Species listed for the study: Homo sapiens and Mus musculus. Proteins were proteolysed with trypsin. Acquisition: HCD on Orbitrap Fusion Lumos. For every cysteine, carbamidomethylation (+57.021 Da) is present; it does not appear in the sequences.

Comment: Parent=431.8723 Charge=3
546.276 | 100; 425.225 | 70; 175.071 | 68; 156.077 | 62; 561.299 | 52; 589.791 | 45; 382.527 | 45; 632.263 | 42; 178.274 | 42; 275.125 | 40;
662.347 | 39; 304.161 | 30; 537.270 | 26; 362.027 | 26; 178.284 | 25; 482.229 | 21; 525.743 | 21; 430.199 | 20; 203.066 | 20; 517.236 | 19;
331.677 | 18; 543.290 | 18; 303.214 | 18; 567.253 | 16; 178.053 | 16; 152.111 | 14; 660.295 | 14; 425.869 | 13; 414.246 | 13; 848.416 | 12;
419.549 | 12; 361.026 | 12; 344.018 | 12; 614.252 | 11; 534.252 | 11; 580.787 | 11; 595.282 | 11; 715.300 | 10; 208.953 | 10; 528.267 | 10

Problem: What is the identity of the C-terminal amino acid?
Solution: It is lysine (K).

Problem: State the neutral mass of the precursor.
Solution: M = (m/z − 1.00728) × 3 = 1292.595 Da.

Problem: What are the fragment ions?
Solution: 303.214 (y2 +RK), 152.111 (y2^2), 561.299 (y4 +EE), 662.347 (y5 +T), 331.677 (y5^2), 848.416 (y7 +GE), 546.276 (y9^2 +SR), 589.791 (y10^2 +S), 203.066 (b2 +DS), 632.263 (b6), 414.246 (y3-18), 543.290 (y4-18), 537.270 (y9-18^2), 580.787 (y10-18^2), 614.252 (b6-18), 715.300 (b7-18), 175.071 (a2), 425.869 (precursor-18^3)

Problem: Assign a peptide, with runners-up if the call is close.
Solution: DSSRGETEERK [near certain]

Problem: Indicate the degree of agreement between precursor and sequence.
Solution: Error -0.5 ppm vs. calculated m/z 431.8725.

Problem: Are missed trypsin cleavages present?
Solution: The missed-cleavage count is 2, with no cut after R4 and R10.